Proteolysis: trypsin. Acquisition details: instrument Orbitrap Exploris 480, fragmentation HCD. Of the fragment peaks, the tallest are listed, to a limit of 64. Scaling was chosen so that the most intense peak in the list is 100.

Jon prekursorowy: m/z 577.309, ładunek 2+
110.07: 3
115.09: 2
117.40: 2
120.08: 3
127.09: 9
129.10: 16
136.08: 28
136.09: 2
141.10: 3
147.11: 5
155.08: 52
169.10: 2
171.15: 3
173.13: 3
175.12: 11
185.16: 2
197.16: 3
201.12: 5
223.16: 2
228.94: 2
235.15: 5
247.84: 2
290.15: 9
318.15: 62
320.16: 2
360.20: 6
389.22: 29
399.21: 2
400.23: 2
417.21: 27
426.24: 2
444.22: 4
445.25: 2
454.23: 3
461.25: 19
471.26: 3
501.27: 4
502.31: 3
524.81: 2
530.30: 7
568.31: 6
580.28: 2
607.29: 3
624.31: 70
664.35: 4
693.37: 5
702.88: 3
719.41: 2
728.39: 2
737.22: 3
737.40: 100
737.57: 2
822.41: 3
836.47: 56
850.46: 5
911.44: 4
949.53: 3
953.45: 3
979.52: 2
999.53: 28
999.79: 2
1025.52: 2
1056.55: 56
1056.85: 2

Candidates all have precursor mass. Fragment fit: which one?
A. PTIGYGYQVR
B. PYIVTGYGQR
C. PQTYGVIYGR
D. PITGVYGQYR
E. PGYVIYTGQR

Option E, PGYVIYTGQR. Series b and y, matched ions: 2 for A, 4 for B, 2 for C, 2 for D and 12 for E.

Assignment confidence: secure
Ion assignments: 127.09 a2; 136.08 immonium Y; 155.08 b2; 175.12 y1; 290.15 a3; 318.15 b3; 320.16 int GYV; 360.20 y3; 389.22 a4; 417.21 b4; 444.22 y4-NH3; 461.25 y4; 502.31 a5; 530.30 b5; 607.29 y5-NH3; 624.31 y5; 737.40 y6; 836.47 y7; 999.53 y8; 1056.55 y9